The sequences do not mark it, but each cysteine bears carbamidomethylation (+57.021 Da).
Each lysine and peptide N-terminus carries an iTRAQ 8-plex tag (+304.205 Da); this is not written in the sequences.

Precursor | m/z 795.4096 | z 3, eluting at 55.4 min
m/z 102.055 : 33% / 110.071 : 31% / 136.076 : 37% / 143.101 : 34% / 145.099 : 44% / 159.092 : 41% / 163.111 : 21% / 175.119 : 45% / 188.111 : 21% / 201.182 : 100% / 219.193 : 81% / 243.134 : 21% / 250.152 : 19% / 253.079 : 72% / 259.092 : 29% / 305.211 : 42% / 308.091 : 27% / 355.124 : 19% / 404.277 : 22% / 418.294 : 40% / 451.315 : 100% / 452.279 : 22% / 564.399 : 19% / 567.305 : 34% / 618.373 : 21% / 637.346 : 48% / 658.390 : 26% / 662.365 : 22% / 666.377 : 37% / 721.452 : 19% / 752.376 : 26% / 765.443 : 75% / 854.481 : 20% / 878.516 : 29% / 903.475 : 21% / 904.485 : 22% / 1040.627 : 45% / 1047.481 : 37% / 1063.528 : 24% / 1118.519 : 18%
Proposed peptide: FDVVLEADQPVDN(+0.98)YWIR - 99%
PTMs: deamidation on N13
Molecular formula: C103[13C]7H162N25[15N]O33
Theoretical neutral mass: 2383.2003 Da
Intensity explained: 34%
Cleavages seen: 9 of 16
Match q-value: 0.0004
Matched peaks:
102.055 → imm E
136.076 → imm Y
159.092 → imm W
175.119 → y1
305.211 → intact tag
452.279 → b1
567.305 → b2
637.346 → y4
666.377 → b3
752.376 → y5
765.443 → b4
878.516 → b5
1063.528 → y8

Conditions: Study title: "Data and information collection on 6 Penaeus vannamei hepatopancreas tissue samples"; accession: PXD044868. The sample was obtained from Penaeus vannamei. Recorded for this sample: material: hepatopancreas; treatment: white spot syndrome virus infection; time: 12 h post infection. The digest was prepared with trypsin. What were the spectra measured on? Q Exactive HF.